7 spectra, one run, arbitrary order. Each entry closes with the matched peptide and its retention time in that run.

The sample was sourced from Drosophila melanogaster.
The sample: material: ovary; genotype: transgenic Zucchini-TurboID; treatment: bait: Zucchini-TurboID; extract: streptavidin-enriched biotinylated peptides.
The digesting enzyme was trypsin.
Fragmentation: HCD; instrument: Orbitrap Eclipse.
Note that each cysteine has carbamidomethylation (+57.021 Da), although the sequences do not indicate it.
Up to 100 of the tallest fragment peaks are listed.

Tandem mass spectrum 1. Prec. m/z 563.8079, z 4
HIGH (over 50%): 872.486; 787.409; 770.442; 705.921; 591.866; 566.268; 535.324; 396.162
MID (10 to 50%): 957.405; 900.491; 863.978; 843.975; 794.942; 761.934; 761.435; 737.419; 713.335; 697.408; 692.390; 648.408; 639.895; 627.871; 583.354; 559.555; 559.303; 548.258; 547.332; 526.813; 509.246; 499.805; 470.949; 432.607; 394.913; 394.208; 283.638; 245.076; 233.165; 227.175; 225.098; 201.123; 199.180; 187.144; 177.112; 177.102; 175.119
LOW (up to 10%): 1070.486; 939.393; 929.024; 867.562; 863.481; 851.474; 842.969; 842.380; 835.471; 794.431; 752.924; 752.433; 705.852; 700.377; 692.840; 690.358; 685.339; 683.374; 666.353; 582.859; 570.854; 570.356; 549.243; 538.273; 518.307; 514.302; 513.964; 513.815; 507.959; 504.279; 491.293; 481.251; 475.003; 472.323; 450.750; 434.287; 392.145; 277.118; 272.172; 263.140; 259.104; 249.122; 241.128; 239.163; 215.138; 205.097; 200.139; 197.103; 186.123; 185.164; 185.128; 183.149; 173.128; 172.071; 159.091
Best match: HSGNIGFEDILAIARVMRPR
Estimated probability: 0.99
Assignments:
ion	m/z
int. GN	172.071
y1	175.119
int. GF-CO	177.102
int. LA	185.128
a2	197.103
int. IL-CO	199.180
int. GF	205.097
b2	225.098
int. IL	227.175
int. ED	245.076
int. FE-CO	249.122
int. SGN	259.104
y2	272.172
int. FE	277.118
b6++	283.638
int. FED	392.145
y10+++	394.913
b4	396.162
y11+++	432.607
y12+++	470.949
a5	481.251
y8-NH3++	491.293
y8++	499.805
b5	509.246
y13+++	513.964
y13+++ iso1	514.302
y9-NH3++	526.813
y9++	535.324
a6	538.273
b6-H2O	548.258
b6-NH3	549.243
precursor-NH3++++	559.555
b6	566.268
y10-NH3++	583.354
y10++	591.866
y11-NH3++	639.895
y11++	648.408
a7	685.339
y12-NH3++	697.408
y12++	705.921
b7	713.335
y13-H2O++	761.435
y13-NH3++	761.934
y13++	770.442
y14-NH3++	835.471
b8	842.380
y14++	843.975
y15-H2O++	863.481
y15-NH3++	863.978
y15++	872.486
y16++	929.024
b9-H2O	939.393
b9	957.405
b10	1070.486
Eluted at 64.3 min

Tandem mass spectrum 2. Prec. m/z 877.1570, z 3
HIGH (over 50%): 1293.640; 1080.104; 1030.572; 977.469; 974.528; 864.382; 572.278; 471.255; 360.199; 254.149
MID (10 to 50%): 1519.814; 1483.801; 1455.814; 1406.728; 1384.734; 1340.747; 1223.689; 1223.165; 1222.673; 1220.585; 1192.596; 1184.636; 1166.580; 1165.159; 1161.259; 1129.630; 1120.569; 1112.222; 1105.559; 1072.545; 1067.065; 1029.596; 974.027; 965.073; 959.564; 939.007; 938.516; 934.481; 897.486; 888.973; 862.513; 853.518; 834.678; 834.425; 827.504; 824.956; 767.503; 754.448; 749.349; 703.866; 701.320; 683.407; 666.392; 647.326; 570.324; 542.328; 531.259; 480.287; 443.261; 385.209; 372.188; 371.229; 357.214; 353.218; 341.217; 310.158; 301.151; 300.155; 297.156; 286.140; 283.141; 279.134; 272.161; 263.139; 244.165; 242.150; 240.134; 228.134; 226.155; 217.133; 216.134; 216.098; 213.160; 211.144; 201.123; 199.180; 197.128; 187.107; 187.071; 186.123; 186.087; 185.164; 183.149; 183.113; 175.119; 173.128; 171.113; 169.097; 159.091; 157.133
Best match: GKDAVVLAVEKIITSKLYEPDAGGR
Estimated probability: 0.99
Assignments:
ion	m/z
b2-NH3	169.097
int. AV	171.113
y1	175.119
int. VL-CO	185.164
int. AGG	186.087
b2	186.123
int. DA	187.071
int. VL	213.160
int. SK	216.134
b3-H2O	283.141
int. DAV	286.140
int. AVE	300.155
b3	301.151
int. EKI-H2O	353.218
int. VEK	357.214
y4	360.199
int. EKI	371.229
b4	372.188
int. DAVV	385.209
a5	443.261
b5	471.255
a6	542.328
b6	570.324
y6	572.278
y12++	647.326
b7	683.407
y7	701.320
y13++	703.866
b8	754.448
b9	853.518
y8	864.382
y16++	888.973
y17++	938.516
b18++	965.073
y18++	974.027
y18++ iso1	974.528
y9	977.469
b19++	1029.596
y19++	1030.572
y20++	1080.104
y10	1105.559
y21++	1129.630
y22++	1165.159
y11	1192.596
y23++	1222.673
y23++ iso1	1223.165
y12	1293.640
y13	1406.728
y14	1519.814
Eluted at 63.8 min

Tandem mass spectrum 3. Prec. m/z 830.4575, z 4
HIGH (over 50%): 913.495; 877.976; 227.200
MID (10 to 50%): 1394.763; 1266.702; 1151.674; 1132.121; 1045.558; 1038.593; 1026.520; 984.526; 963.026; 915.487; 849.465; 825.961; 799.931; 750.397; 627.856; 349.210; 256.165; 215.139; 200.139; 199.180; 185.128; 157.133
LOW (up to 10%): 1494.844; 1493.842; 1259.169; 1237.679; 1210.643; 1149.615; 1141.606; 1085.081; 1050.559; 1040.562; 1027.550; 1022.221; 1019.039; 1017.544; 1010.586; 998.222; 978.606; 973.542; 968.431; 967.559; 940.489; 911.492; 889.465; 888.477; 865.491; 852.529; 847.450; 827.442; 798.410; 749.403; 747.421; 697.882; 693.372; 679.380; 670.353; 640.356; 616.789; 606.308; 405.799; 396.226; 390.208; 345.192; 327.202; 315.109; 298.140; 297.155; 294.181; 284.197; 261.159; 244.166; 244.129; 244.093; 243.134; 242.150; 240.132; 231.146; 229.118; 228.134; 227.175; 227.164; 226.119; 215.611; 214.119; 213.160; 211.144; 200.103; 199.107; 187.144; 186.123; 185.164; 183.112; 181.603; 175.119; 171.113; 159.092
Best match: ALALDLVRGEIDQVAGVVNMSWVQPRVLNR
Estimated probability: 0.99
Assignments:
ion	m/z
a2	157.133
immonium W	159.092
int. VA	171.113
y1	175.119
b2	185.128
int. LV-CO	185.164
int. VN-CO	186.123
int. QV-CO	200.139
int. LV	213.160
int. VN	214.119
int. EI-CO	215.139
int. QP	226.119
int. QV	228.134
int. LD	229.118
int. EI	243.134
int. DQ	244.093
b3	256.165
int. VLN	327.202
y10++	627.856
y11++	693.372
b13++	697.882
b14++	747.421
y12++	750.397
y13++	799.931
precursor-H2O++++	825.961
y14++	849.465
b8	852.529
y7-NH3	865.491
y15++	877.976
y16++	913.495
y17++	963.026
b10	1038.593
y28+++	1045.558
b11	1151.674
b23-NH3++	1210.643
y10-NH3	1237.679
b12	1266.702
b13	1394.763
b14	1493.842
b14 iso1	1494.844
Eluted at 85.7 min

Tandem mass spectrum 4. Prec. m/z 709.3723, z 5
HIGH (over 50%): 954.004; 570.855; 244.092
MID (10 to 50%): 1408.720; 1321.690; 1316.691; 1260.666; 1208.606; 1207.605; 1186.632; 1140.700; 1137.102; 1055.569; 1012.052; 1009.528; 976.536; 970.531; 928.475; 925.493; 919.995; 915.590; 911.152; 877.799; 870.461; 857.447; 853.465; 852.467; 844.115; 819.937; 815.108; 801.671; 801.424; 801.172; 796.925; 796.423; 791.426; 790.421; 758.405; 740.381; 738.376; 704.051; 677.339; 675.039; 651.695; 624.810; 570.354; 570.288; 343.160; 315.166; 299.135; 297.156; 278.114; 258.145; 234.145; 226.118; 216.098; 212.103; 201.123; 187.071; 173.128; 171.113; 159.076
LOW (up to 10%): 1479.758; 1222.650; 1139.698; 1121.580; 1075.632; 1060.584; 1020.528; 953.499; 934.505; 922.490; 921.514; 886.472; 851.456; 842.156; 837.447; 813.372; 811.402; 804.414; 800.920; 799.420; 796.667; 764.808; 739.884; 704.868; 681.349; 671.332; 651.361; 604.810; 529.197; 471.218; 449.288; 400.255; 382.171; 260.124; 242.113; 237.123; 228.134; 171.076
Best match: DAGVPNSTAVTSAVYSALVTHQIAEAAKIMEKNR
Estimated probability: 0.99
Assignments:
ion	m/z
a2	159.076
b2	187.071
a3	216.098
int. AGV	228.134
int. STA-H2O	242.113
b3	244.092
int. SAV	258.145
int. STA	260.124
int. PNS	299.135
a4	315.166
b4	343.160
int. PNSTA	471.218
int. PNSTAV	570.288
y17+++	651.361
y17+++ iso1	651.695
y18+++	675.039
y5	677.339
y19+++	704.051
y20+++	758.405
y6	790.421
y21+++	791.426
b9	813.372
y22+++	815.108
y14++	819.937
y23+++	844.115
y15++	870.461
y24+++	877.799
y16++	919.995
y26+++	934.505
y17++	976.536
y18++	1012.052
y19++	1055.569
y9	1060.584
y20++	1137.102
y21++	1186.632
y11	1260.666
Eluted at 66.3 min

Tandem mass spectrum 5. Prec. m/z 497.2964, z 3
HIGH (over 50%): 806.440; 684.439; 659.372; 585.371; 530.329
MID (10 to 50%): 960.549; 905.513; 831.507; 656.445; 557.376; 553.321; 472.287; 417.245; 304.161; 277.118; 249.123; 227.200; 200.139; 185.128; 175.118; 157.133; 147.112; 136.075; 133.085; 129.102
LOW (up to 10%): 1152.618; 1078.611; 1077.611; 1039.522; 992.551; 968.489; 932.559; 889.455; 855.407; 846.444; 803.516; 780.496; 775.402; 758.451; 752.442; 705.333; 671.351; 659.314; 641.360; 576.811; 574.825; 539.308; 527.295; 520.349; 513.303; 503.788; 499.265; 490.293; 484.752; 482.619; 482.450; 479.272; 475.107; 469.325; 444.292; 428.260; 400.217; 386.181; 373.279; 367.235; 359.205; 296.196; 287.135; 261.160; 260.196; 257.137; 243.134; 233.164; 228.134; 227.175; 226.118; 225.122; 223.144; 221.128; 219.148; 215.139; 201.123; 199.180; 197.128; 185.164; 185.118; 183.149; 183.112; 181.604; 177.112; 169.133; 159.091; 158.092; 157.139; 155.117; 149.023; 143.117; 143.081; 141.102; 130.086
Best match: RTTLLVFEILER
Estimated probability: 0.99
Assignments:
ion	m/z
y1-NH3	158.092
y1	175.118
int. TL-H2O	197.128
int. LL-CO	199.180
int. TL	215.139
int. EI-H2O	225.122
int. LL	227.175
b4-NH3++	228.134
int. EI	243.134
int. FE-CO	249.123
int. FE	277.118
y2-NH3	287.135
y2	304.161
b3	359.205
y3-NH3	400.217
y3	417.245
a4	444.292
b4	472.287
y4-NH3	513.303
y4	530.329
a5	557.376
b5	585.371
y5-H2O	641.360
a6	656.445
y5	659.372
b6	684.439
a7	803.516
y6	806.440
b7	831.507
y7	905.513
a8	932.559
b8	960.549
Eluted at 69.7 min

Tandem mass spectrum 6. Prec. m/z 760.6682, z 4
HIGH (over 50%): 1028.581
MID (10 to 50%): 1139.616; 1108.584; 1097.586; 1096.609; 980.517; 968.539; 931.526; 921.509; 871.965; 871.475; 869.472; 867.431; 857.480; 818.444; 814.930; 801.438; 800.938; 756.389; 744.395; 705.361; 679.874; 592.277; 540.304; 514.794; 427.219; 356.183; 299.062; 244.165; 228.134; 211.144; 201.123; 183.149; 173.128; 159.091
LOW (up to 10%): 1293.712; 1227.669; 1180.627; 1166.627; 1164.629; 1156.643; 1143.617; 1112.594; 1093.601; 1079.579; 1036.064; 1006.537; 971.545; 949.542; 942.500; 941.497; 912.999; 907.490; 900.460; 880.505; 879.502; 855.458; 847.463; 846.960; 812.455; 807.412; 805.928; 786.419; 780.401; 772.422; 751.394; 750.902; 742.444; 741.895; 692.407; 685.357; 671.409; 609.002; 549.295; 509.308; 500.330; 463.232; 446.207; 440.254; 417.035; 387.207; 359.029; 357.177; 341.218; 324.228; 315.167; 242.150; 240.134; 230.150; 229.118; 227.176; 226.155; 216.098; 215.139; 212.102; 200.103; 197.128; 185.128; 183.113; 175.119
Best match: MKMVKFFSLSTSLAGLAAQPILLEQGMK
Estimated probability: 0.99
Assignments:
ion	m/z
int. LAG	242.150
int. PIL	324.228
y4-NH3	446.207
y4	463.232
y9++	514.794
y5	592.277
b12-H2O++	685.357
y6	705.361
b13-H2O++	741.895
b13++	750.902
b14++	786.419
b15-H2O++	805.928
b15++	814.930
y7	818.444
b16++	871.475
b26+++	921.509
y8	931.526
b18++	942.500
b19++	1006.537
y9	1028.581
b9	1112.594
y10-NH3	1139.616
y10	1156.643
y11	1227.669
Eluted at 76.4 min

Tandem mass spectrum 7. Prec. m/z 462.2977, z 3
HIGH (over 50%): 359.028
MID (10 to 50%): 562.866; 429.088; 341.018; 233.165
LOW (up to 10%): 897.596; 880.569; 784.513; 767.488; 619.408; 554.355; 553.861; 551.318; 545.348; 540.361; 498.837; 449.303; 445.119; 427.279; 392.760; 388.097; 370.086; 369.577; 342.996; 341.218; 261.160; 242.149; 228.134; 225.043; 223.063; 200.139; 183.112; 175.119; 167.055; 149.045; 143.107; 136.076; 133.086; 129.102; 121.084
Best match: FLQVLNLILRR
Estimated probability: 0.99
Assignments:
ion	m/z
y1	175.119
a2	233.165
b2	261.160
int. LQV	341.218
y6++	392.760
y3-NH3	427.279
y7++	449.303
y8++	498.837
y4-NH3	540.361
y9-NH3++	554.355
y9++	562.866
y10++	619.408
y6-NH3	767.488
y6	784.513
y7-NH3	880.569
y7	897.596
Eluted at 73.3 min